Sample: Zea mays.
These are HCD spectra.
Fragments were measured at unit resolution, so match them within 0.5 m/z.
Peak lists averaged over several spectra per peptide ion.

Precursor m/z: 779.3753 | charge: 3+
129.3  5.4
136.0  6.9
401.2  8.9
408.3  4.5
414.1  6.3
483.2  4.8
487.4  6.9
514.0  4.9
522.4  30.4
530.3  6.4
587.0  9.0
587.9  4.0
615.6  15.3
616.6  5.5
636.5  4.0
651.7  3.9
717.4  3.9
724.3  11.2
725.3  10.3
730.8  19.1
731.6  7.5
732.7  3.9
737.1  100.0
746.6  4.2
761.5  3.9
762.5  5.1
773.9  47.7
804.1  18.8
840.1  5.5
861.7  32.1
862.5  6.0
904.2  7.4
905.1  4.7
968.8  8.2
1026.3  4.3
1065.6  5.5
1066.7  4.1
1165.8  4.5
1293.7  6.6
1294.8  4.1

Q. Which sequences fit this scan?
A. REDEERLDEVGYDDVGGVRK [99%]

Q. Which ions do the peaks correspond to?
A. 615.6 [y6] | 1065.6 [y10] | 1293.7 [y12] | 761.5 [y14(2+)] | 904.2 [y16(2+)] | 968.8 [y17(2+)] | 1026.3 [y18(2+)] | 401.2 [b3] | 530.3 [b4] | 408.3 [b6(2+)] | 522.4 [b8(2+)] | 587.0 [b9(2+)] | 636.5 [b10(2+)] | 746.6 [b12(2+)] | 804.1 [b13(2+)] | 861.7 [b14(2+)] | 730.8 [b19(3+)] | 136.0 [imm(Y)] | 616.6 [y6 isotope] | 1066.7 [y10 isotope] | 1294.8 [y12 isotope]

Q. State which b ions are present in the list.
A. b3, b4, b6, b8, b9, b10, b12, b13, b14 and b19.

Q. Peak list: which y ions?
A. y6, y10, y12, y14, y16, y17 and y18.

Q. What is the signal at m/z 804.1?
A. Identity of m/z 804.1: b13(2+) - the first 13 residues (REDEERLDEVGYD), charge 2+.